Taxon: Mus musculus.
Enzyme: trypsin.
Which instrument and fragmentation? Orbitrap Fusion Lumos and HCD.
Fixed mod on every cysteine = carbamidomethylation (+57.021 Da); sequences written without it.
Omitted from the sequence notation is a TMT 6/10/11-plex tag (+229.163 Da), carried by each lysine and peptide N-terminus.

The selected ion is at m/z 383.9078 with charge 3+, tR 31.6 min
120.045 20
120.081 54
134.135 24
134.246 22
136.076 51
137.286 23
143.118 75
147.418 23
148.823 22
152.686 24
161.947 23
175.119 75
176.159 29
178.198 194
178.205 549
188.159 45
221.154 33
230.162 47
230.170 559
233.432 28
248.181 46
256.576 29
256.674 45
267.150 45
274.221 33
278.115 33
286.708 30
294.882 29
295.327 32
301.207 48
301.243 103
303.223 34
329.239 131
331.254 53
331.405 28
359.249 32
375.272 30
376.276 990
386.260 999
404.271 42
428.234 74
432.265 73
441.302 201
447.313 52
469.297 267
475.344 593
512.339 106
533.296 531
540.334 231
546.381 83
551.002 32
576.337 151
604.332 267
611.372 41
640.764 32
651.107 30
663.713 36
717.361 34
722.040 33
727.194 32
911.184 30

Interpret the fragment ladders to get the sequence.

For precursor m/z 383.9078 and charge 3+: neutral mass 1148.702 Da.

y ions: C-terminus first, starting mass water plus a proton (19.018):
y1 376.276: +357.258 = K(+229.16)
y2 475.344: +99.068 = V
y3 546.381: +71.037 = A
Step from the last y ion to MH+: 603.33 = a gap (residues unknown)

The b ions, taken from the N-terminus, build up from a proton (1.007):
b1 329.239: +328.232 = V with the terminal +229.16
b2 386.260: +57.021 = G
b3 533.296: +147.036 = M(+15.99)
b4 604.332: +71.036 = A
Going from the last b ion to the whole peptide (MH+ minus water): 527.37 = a gap (residues unknown)

The matching peptide is VGM(ox)AAVK; 1148.699 Da is its calculated mass.

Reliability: secure
Fragment annotation: intact tag = 230.170, a1 = 301.243, b1 = 329.239, y1-NH3 = 359.249, y1 = 376.276, b2 = 386.260, b3-CH4SO = 469.297, y2 = 475.344, b3 = 533.296, b4-CH4SO = 540.334, y3 = 546.381, a4 = 576.337, b4 = 604.332, b5-CH4SO = 611.372